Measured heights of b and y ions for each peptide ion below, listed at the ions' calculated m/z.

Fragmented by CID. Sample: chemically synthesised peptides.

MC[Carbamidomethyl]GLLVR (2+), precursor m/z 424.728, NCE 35
175.119	5	y1
274.187	5	y2
292.078	39	b2
349.100	4	b3
359.207	13	y6(2+)
387.271	14	y3
462.184	6	b4
500.355	5	y4
557.377	100	y5
575.268	3	b5
674.336	4	b6
717.408	28	y6

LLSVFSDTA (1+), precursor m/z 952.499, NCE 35
540.230	28	y5
560.344	23	b5
639.298	15	y6
647.376	6	b6
726.330	21	y7
762.403	58	b7
839.415	9	y8
863.451	100	b8

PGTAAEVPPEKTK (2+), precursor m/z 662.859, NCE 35
248.160	3	y2
256.129	3	b3
327.166	5	b4
376.255	3	y3
398.203	6	b5
464.261	2	y8(2+)
499.779	3	y9(2+)
527.246	19	b6
535.298	3	y10(2+)
585.822	8	y11(2+)
589.806	5	b12(2+)
602.351	5	y5
614.333	20	y12(2+)
626.314	47	b7
699.404	100	y6
723.367	3	b8
798.472	28	y7
927.515	18	y8
949.463	6	b10
998.552	15	y9
1069.589	4	y10
1077.557	5	b11
1178.605	5	b12

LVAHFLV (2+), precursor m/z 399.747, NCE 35
118.086	11	y1
211.132	2	b4(2+)
213.160	30	b2
231.170	3	y2
284.197	2	b3
341.208	38	b6(2+)
343.205	2	y6(2+)
378.239	4	y3
421.256	4	b4
515.298	2	y4
568.324	11	b5
586.335	98	y5
681.408	100	b6
685.403	8	y6

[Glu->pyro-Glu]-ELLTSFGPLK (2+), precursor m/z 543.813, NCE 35
225.123	1	b2
260.197	4	y2
338.207	18	b3
357.250	16	y3
375.213	2	y7(2+)
414.271	75	y4
431.755	25	y8(2+)
439.255	76	b4
488.297	3	y9(2+)
526.287	45	b5
561.340	40	y5
648.372	100	y6
673.356	12	b6
730.377	15	b7
749.419	51	y7
827.430	2	b8
940.514	19	b9

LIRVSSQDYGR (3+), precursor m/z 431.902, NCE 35
175.119	9	y1
198.106	3	y3(2+)
227.175	1	b2
232.140	23	y2
255.619	5	y4(2+)
285.192	8	b5(2+)
319.648	25	y5(2+)
328.708	30	b6(2+)
363.164	17	y6(2+)
383.277	3	b3
392.737	40	b7(2+)
395.204	49	y3
406.680	1	y7(2+)
450.251	24	b8(2+)
456.215	5	y8(2+)
482.345	8	b4
510.231	100	y4
531.783	4	b9(2+)
569.377	17	b5
590.807	7	y10(2+)
638.289	35	y5
656.409	14	b6
725.321	9	y6
784.468	4	b7
899.495	3	b8

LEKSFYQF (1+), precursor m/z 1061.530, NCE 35
371.229	4	b3
457.208	2	y3
458.261	8	b4
604.277	3	y4
605.329	26	b5
691.309	4	y5
768.393	91	b6
819.404	66	y6
896.451	100	b7
948.446	5	y7

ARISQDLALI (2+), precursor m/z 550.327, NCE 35
245.186	22	y2
316.223	3	y3
392.719	2	b7(2+)
428.262	22	b4
429.307	10	y4
484.780	100	b9(2+)
514.809	2	y9(2+)
556.320	2	b5
671.347	2	b6
759.425	1	y7
784.431	11	b7
855.468	67	b8
872.509	1	y8
968.552	14	b9

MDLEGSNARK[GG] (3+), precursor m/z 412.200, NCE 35
209.132	2	y2(2+)
244.651	2	y3(2+)
247.075	27	b2
261.156	6	y1
301.672	7	y4(2+)
345.188	5	y5(2+)
360.159	11	b3
417.257	5	y2
438.220	17	y7(2+)
487.722	8	b9(2+)
488.294	8	y3
489.201	7	b4
494.762	70	y8(2+)
546.223	13	b5
552.276	100	y9(2+)
602.337	4	y4
746.390	6	y6
747.298	4	b7
875.433	2	y7

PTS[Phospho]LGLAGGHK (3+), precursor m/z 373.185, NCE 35
142.589	7	y2(2+)
147.113	9	y1
171.100	8	y3(2+)
199.108	18	b2
235.130	81	y5(2+)
284.172	5	y2
291.672	11	y6(2+)
320.182	8	y7(2+)
341.193	48	y3
366.106	6	b3
398.215	100	y4
460.223	8	y9(2+)
469.252	94	y5
479.190	3	b4
486.221	31	b10(2+)
510.747	12	y10(2+)
536.212	35	b5
582.336	6	y6
639.357	2	y7
649.296	29	b6

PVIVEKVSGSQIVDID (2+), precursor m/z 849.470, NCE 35
247.129	1	y2
310.213	6	b3
362.156	4	y3
409.281	5	b4
426.763	1	b8(2+)
455.274	2	b9(2+)
461.224	4	y4
538.324	7	b5
562.819	2	b11(2+)
574.308	6	y5
580.812	2	y11(2+)
619.361	34	b12(2+)
645.333	6	y12(2+)
666.419	12	b6
668.895	25	b13(2+)
694.867	3	y13(2+)
702.367	11	y6
726.409	100	b14(2+)
751.409	5	y14(2+)
765.487	28	b7
782.951	92	b15(2+)
789.399	6	y7
800.943	15	y15(2+)
852.519	4	b8
909.540	12	b9
933.452	11	y9
996.572	12	b10
1032.521	7	y10
1124.631	9	b11
1160.616	7	y11
1237.715	19	b12
1289.658	7	y12
1336.783	20	b13
1388.727	5	y13
1451.810	5	b14
1501.811	3	y14

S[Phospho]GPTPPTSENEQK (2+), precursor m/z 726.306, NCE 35
225.027	1	b2
275.171	2	y2
404.214	2	y3
423.128	16	b4
515.246	26	y9(2+)
518.257	6	y4
565.770	1	y10(2+)
614.296	9	y11(2+)
642.807	3	y12(2+)
647.299	4	y5
734.332	7	y6
932.432	6	y8
934.355	2	b9
1029.485	100	y9
1048.398	1	b10
1130.532	14	y10
1177.441	2	b11
1305.500	2	b12

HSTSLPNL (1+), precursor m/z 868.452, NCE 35
246.145	3	y2
326.146	4	b3
343.198	18	y3
413.178	4	b4
456.282	5	y4
526.262	100	b5
623.315	3	b6
644.361	7	y6
731.393	6	y7
737.358	17	b7